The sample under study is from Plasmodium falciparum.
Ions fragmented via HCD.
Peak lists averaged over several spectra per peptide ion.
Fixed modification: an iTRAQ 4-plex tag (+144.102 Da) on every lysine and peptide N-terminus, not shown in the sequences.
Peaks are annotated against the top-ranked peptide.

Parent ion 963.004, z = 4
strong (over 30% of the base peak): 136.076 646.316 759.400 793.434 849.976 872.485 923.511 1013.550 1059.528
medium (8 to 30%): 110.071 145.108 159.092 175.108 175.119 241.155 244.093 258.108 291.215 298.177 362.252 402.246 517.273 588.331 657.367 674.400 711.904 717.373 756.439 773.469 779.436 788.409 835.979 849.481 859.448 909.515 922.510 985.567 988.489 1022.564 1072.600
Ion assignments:
175.119 → y1 +R
402.246 → y3 +NI
517.273 → y4 +D
646.316 → y5 +E
759.400 → y6 +L
872.485 → y7 +L
985.567 → y8 +L
1072.600 → y9 +S
711.904 → b8^2+
793.434 → b9^2+ +Y
849.976 → b10^2+ +L
923.511 → b11^2+ +F
1022.564 → b13^2+ +PT
1013.550 → b13-18^2+
244.093 → internal-EN
298.177 → internal-PTV
136.076 → imm Y
145.108 → tag ion
Best match: QKDVDKEFYLFPTVFDENESLLLEDNIR
Match confidence: 90%
Chemical formula: C167[13C]9H270N39[15N]3O54
Theoretical neutral mass: 3847.9886 Da
Explained intensity: 63%
Residues whose order the peaks leave open: Q1-F8, P12-T13, V14-E19, N26-I27